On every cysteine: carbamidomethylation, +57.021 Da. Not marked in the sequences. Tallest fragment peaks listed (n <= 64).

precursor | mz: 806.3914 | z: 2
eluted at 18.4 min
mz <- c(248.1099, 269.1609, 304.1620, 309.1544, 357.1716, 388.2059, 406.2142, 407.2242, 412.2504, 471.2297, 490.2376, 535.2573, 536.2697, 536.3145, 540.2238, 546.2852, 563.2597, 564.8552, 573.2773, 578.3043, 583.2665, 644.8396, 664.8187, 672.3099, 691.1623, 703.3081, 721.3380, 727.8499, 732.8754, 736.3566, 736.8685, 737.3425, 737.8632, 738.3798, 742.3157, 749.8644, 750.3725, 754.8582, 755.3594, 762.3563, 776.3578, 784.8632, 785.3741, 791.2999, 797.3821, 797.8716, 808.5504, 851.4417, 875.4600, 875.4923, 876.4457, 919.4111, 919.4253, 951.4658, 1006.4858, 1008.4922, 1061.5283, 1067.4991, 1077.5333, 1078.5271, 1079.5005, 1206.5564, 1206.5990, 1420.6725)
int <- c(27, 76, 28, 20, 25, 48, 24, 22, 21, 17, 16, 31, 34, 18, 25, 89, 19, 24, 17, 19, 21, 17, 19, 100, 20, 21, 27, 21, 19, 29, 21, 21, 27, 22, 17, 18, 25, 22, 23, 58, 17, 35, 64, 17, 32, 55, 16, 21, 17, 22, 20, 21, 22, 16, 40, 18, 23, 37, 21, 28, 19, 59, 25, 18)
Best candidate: [+26.0157]-NKHEAMITDLEER
Confidence: fair
Not ruled out: none
Observed mass: 1610.768 Da
Identified fragments:
* 304.1620 = y2
* 546.2852 = y4
* 762.3563 = y6
* 875.4600 = y7
* 1006.4858 = y8
* 1077.5333 = y9
* 1206.5564 = y10
* 672.3099 = y11^2
* 736.3566 = y12^2
* 269.1609 = b2
* 406.2142 = b3
* 535.2573 = b4
* 737.3425 = b6
* 951.4658 = b8
* 727.8499 = y12-NH3^2
* 388.2059 = b3-H2O
* 797.3821 = precursor-H2O^2
* 797.8716 = precursor-NH3^2
* 1078.5271 = y9 iso1

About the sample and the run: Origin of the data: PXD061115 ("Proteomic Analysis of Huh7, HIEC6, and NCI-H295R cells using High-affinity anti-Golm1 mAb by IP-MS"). In terms of species, the sample is from Homo sapiens. Experimental condition: strain: NCI-H295R; treatment: control IgG pull-down; extract: immunoprecipitation. The digesting enzyme was trypsin. The mass spectrometer used for acquisition was Bruker Daltonics timsTOF series.